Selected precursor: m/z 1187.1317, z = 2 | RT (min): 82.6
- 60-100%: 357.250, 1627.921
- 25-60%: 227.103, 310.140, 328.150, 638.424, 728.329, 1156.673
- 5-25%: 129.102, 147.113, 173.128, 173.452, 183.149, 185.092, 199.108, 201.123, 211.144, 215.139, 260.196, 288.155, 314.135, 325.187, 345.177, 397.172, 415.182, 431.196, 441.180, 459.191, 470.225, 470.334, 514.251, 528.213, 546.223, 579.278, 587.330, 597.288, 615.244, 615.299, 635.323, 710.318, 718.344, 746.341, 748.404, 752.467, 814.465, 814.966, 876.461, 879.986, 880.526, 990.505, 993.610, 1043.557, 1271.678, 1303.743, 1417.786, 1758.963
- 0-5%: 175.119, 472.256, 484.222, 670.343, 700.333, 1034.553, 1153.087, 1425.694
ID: SLSPETMPLNFYIQNPALPLK - 0.99
Modified residues: none
Chemical formula: C110H173N25O31S
Monoisotopic mass: 2372.2450 Da
Error: +1.6 ppm
Share of listed intensity explained: 78%
Bond coverage: 16 of 20
Protein: Biotin synthase (bioB, A0AA86ARA7)
Fragment assignments:
y1-H2O 129.10
y1 147.11
a2 173.13
internal PL-CO 183.15
internal SP 185.09
internal PE-CO 199.11
b2 201.12
internal PL 211.14
internal PE 227.10
y2 260.20
b3 288.16
internal PET-H2O 310.14
internal SPE 314.14
internal PLN 325.19
internal PET 328.15
y3 357.25
internal SPET 415.18
internal PETM 459.19
y4 470.33
internal PLNF 472.26
b5 514.25
b6-H2O 597.29
b6 615.30
internal PLNFY 635.32
y6 638.42
a7 718.34
b7-H2O 728.33
b7 746.34
internal PLNFYI 748.40
y7 752.47
y14++ 814.47
y14++ isotope 814.97
y15++ 879.99
y8 880.53
y9 993.61
y18-H2O++ 1034.55
y18++ 1043.56
y10 1156.67
y11 1303.74
y12 1417.79
y14 1627.92
y15 1758.96

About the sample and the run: Organisms in this study: Sulfurospirillum multivorans and Sulfurospirillum cavolei NBRC 109482. Experimental condition: material: cells; extract: crude extract, short SDS gel cleanup. The proteins underwent trypsin digestion. Instrument and fragmentation method: Orbitrap Fusion, HCD.